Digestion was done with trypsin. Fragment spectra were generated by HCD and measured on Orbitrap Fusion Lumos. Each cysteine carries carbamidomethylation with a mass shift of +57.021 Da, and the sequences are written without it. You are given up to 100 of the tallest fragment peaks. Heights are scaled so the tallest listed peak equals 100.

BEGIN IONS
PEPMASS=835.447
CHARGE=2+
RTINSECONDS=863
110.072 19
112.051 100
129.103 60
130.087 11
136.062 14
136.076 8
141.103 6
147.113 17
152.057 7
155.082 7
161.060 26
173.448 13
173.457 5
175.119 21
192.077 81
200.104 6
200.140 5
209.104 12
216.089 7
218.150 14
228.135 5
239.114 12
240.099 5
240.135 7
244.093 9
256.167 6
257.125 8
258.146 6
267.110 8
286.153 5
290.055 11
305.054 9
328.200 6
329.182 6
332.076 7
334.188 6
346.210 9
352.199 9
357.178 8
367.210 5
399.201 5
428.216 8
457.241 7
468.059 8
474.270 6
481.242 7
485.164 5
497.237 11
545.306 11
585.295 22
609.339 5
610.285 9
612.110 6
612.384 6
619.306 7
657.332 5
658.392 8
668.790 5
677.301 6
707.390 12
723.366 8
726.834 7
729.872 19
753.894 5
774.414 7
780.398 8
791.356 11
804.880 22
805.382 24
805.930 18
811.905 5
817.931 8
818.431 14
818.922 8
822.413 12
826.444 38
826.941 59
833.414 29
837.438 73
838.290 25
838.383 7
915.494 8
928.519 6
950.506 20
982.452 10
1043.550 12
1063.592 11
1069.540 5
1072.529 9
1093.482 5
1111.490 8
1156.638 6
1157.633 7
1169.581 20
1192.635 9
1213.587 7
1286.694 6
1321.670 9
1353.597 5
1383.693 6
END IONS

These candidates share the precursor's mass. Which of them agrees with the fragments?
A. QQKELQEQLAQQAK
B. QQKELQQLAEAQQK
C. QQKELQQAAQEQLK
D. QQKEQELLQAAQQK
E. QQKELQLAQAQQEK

Choose A, QQKELQEQLAQQAK.

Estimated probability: 99%
Marked peaks: 129.103 y1-H2O, 826.941 prec-NH3++, 826.444 prec-H2O++, 147.113 y1, 218.150 y2, 239.114 b2-H2O, 707.390 y12++, 1043.550 y9, 130.087 y1-NH3, 545.306 y5, 497.237 b4-NH3, 346.210 y3, 915.494 y8, 658.392 y6, 257.125 b2, 457.241 y4-NH3, 1157.633 y10 13C, 474.270 y4, 1156.638 y10, 329.182 y3-NH3, 328.200 y3-H2O, 240.099 b2-NH3, 200.140 y2-H2O, 399.201 int. AQQA, 367.210 b3-H2O, 609.339 b5-H2O